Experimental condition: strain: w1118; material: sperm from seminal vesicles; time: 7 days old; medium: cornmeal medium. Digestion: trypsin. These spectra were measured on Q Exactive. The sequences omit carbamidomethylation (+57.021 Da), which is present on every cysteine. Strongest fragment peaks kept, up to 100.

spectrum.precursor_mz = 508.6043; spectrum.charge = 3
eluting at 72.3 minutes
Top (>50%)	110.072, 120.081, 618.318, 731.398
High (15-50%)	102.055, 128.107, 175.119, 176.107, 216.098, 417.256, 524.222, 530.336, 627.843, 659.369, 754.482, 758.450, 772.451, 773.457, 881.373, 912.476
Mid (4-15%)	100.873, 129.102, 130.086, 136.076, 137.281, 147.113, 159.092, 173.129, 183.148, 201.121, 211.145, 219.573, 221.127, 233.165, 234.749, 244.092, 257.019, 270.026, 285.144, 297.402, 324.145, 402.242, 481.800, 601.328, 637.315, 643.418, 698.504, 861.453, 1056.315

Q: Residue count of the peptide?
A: Residues: 12.

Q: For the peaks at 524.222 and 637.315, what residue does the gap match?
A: The difference is 113.093, which corresponds to leucine or isoleucine (L/I), residue mass 113.084.

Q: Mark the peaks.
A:
imm(E) 102.055
imm(H) 110.072
y1-18 129.102
y1-17 130.086
y1 147.113
imm(W) 159.092
b2 324.145
y3 417.256
b4 524.222
y4 530.336
b5 637.315
y5 643.418
y6 758.450
b7 881.373

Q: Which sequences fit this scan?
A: HWAEIEDLLNRK
Confidence: high

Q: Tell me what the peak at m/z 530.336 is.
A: mz=530.336; ion=y4; description=the last 4 residues (LNRK), charge 1+

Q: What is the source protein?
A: Dynein heavy chain at 16F (Dhc16F, Q9VWZ3), residues 916 to 927.

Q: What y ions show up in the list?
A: y1, y3, y4, y5 and y6.